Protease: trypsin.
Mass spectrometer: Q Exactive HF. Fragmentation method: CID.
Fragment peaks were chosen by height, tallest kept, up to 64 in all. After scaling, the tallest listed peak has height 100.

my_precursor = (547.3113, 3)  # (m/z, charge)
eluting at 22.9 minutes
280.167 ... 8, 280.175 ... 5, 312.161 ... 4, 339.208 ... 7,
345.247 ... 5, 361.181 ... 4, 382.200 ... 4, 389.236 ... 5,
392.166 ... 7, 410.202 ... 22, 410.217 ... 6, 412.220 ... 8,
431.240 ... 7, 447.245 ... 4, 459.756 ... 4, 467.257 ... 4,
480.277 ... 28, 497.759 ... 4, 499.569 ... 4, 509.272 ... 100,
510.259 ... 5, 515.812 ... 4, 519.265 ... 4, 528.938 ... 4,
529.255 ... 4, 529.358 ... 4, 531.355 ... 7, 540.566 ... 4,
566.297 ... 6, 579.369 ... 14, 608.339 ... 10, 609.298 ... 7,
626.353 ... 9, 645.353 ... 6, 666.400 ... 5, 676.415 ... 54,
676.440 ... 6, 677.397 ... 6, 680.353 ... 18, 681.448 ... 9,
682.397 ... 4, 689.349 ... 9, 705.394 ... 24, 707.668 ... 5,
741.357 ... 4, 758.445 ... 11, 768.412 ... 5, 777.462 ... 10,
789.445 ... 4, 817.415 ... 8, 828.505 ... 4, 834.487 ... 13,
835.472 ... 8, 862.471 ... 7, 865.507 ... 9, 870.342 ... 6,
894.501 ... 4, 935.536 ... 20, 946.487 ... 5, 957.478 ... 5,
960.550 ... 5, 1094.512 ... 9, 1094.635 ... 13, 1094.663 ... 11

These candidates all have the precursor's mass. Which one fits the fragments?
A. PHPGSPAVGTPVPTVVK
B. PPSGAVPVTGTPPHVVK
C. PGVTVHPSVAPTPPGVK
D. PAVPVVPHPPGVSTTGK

Choose B, PPSGAVPVTGTPPHVVK. Matched b and y ion counts: 1 for A, 10 for B, 1 for C and 0 for D.

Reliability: secure, 99%
Fragment ions:
509.272 b6
676.415 y6
705.394 b8
410.202 b5
935.536 y9
579.369 y5
834.487 y8
777.462 y7
412.220 int. PSGAV
431.240 int. PPHV
677.397 a8
345.247 y3
389.236 y7^2+
946.487 b11-18
459.756 y9-17^2+